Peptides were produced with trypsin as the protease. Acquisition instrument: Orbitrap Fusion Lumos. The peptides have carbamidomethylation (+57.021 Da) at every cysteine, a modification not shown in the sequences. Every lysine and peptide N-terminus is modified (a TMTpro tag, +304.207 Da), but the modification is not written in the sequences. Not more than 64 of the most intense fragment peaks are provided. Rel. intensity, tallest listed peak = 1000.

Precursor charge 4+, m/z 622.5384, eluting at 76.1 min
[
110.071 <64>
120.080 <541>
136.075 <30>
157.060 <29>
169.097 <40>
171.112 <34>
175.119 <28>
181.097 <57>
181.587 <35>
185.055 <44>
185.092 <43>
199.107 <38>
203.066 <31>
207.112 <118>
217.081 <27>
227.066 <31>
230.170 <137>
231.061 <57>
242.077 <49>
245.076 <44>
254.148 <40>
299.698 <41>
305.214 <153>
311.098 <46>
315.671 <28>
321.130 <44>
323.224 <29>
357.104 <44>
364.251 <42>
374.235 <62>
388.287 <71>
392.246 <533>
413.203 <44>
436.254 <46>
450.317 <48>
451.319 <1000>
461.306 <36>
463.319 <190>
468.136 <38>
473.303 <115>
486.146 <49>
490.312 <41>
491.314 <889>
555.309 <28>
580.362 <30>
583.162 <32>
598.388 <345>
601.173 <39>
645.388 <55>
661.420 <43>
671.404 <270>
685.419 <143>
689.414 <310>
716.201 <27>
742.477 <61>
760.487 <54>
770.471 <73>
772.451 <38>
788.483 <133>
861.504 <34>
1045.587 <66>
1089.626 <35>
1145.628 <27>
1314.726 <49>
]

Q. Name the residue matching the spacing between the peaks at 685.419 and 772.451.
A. Delta = 87.032; match: serine (S) (residue mass 87.032).

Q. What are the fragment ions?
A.
y1	451.319
y2	598.388
y2++	299.698
y3	685.419
y4	772.451
b1	392.246
b2	491.314
b4	689.414
b5	788.483
b2-H2O	473.303
b4-H2O	671.404
b5-H2O	770.471
a1	364.251
a2	463.319
a4	661.420
a5	760.487
internal PT-CO	171.112
internal PT-H2O	181.097
internal DS-H2O	185.055
internal PT	199.107
internal DS	203.066
internal ED-CO	217.081
internal ED-H2O	227.066
internal DD	231.061
internal ED	245.076
internal PTVD	413.203
imm F	120.080
whole tag	305.214

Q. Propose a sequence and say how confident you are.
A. SVPTVDS[Phospho]GNEDDDSSFK - 95%

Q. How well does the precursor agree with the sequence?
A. By calculation the m/z is 622.5410, which means an error of -4.1 ppm.